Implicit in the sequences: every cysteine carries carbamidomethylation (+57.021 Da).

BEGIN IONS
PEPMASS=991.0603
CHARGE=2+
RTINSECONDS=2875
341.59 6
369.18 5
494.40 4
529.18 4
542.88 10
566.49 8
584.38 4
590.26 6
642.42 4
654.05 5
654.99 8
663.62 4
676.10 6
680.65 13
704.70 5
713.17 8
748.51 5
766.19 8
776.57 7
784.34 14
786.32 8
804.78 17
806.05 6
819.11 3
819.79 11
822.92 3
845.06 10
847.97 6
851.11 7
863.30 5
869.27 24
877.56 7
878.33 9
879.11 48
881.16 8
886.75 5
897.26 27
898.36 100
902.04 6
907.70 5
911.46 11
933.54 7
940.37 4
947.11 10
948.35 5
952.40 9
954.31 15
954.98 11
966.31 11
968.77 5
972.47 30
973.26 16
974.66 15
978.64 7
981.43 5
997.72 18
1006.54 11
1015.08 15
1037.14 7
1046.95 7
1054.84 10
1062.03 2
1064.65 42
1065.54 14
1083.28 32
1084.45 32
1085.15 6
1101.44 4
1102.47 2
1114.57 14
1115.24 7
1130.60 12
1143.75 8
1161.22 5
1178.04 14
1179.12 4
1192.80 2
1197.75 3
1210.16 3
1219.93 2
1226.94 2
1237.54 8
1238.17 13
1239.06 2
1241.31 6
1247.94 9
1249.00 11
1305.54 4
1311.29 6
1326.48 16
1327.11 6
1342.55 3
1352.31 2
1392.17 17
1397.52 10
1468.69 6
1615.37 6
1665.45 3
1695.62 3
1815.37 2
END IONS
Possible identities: {"AATPTAAAELSVPVLSDVIR": "90%"}
PTMs: none | Formula: C87H149N23O29 | Error: +8.5 ppm | Residues the ladder does not order: A1-A6, P13-R20
Annotation:
ion	m/z
y(8)	898.36
y(9)	997.72
y(10)	1084.45
y(10)^2+	542.88
y(11)	1197.75
y(12)	1326.48
y(13)	1397.52
y(14)	1468.69
b(10)	897.26
b(12)	1083.28
y(3)-H2O	369.18
b(9)-H2O	766.19
b(10)-H2O	879.11
b(11)-H2O	966.31
b(9) or y(7)-NH3	784.34
y(17)^2+ or a(10)	869.27

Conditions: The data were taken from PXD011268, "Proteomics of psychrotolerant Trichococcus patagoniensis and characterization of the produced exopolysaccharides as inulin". Organism(s): Trichococcus patagoniensis. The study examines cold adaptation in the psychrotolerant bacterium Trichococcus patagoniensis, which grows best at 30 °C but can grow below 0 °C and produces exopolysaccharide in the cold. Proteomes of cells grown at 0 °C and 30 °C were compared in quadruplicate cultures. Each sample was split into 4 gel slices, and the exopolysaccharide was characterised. Experimental condition: strain: DSM 18806T; material: cells; treatment: growth at 30 °C; extract: French press lysate, in-gel tryptic digest; fraction: gel slice b. Protease: trypsin. Setup: LTQ Orbitrap, CID. MS2 resolution: low (0.5 m/z tolerance).